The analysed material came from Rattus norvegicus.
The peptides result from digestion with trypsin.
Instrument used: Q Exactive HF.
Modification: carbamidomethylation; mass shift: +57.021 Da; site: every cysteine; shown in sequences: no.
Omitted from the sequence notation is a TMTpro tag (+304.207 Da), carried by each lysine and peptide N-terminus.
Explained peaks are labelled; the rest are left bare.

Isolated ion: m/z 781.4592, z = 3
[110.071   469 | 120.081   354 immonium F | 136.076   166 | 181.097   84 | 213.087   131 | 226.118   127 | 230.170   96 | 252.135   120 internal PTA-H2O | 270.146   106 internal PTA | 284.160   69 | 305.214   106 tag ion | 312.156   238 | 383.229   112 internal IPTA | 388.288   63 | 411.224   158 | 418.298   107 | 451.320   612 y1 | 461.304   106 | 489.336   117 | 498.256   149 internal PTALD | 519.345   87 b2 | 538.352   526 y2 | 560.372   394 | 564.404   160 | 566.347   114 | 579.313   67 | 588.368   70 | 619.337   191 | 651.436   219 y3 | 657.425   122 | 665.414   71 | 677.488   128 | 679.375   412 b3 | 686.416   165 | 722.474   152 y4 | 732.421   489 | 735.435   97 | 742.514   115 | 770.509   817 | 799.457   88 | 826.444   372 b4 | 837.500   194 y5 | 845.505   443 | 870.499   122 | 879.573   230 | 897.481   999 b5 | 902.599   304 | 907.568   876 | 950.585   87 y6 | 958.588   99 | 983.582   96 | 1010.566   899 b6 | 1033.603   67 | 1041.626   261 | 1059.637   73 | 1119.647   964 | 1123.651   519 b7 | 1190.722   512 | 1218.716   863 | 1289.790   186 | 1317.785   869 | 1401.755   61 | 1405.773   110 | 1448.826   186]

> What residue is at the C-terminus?
K, lysine.

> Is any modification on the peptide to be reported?
Nope.

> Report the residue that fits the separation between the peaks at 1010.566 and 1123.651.
Spacing 113.085 -> leucine or isoleucine (L/I), residue mass 113.084.

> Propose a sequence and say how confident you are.
TLCFALIPTALDALSK (99%)